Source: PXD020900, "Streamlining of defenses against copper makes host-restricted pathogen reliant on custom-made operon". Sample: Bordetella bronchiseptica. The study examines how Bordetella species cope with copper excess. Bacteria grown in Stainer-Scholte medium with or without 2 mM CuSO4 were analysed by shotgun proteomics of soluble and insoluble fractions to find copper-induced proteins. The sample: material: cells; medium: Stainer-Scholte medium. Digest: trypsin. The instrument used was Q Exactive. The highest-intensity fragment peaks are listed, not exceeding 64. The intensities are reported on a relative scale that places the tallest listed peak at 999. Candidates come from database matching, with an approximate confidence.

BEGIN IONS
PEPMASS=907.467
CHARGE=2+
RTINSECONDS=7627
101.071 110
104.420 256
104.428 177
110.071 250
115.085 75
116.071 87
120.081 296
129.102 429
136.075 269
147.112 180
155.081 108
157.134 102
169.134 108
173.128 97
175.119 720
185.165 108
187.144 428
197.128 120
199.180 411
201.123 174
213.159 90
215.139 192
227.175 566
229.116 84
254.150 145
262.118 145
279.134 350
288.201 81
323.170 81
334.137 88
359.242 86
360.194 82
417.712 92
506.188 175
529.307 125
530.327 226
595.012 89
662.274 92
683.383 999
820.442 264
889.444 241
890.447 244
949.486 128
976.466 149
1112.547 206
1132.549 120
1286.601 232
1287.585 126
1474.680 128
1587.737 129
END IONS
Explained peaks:
- 175.119: y(1) +R
- 529.307: y(5)
- 683.383: y(7) +PG
- 820.442: y(8) +H
- 949.486: y(9) +E
- 1112.547: y(10) +Y
- 1286.601: y(11) +C[+71.0371]
- 1474.680: y(13) +ST
- 227.175: b(2) +LL
- 199.180: a(2)
- 155.081: internal PG
- 173.128: internal LS-CO
- 201.123: internal LS
- 323.170: internal PGPA
- 110.071: imm H
- 136.075: imm Y
Possible peptides:
  LLLSTC[+71.0371]YEHPGPASVR (strong, 90%)
Modifications: propionamide on C6; Molecular formula: C80H128N22O24S; Matched intensity: 46%; Backbone bonds with an ion: 9 of 15; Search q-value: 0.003; Taxon: Bordetella bronchiseptica; Neutral mass: 1812.919 Da; Order not shown by the fragments: S4-T5, P10-G11, P12-V15